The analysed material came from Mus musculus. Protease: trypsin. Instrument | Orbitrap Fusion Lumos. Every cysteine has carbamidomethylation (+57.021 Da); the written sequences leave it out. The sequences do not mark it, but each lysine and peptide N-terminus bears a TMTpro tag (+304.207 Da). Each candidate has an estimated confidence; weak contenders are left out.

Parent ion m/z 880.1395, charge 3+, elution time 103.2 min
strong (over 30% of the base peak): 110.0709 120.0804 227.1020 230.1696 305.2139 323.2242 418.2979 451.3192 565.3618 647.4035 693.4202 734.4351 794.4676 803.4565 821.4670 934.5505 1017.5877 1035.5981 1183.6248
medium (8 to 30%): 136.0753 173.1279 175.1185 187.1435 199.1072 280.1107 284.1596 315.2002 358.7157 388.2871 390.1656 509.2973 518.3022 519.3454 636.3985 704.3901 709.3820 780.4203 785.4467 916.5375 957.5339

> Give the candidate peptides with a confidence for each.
{"ITQSSLTICFPEYTGANK": "99%"}

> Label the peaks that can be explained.
- 451.32: y1+
- 1017.59: b7-H2O+
- 418.30: b1+
- 821.47: b5+
- 934.55: b6+
- 227.10: int(PE)
- 803.46: b5-H2O+
- 693.42: y4+
- 305.21: cleaved tag
- 1035.60: b7+
- 647.40: b3+
- 734.44: b4+
- 120.08: F immonium
- 794.47: y5+
- 565.36: y2+
- 1183.62: y8+
- 519.35: b2+
- 136.08: Y immonium
- 199.11: int(PE-CO)
- 957.53: y6+
- 636.40: y3+
- 916.54: b6-H2O+
- 390.17: int(PEY)

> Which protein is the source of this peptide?
Guanine nucleotide-binding protein G(i) subunit alpha-2 (Gnai2, P08752), residues 279 to 296.

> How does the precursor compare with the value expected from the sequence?
The theoretical m/z is 880.1396, which gives an error of -0.1 ppm.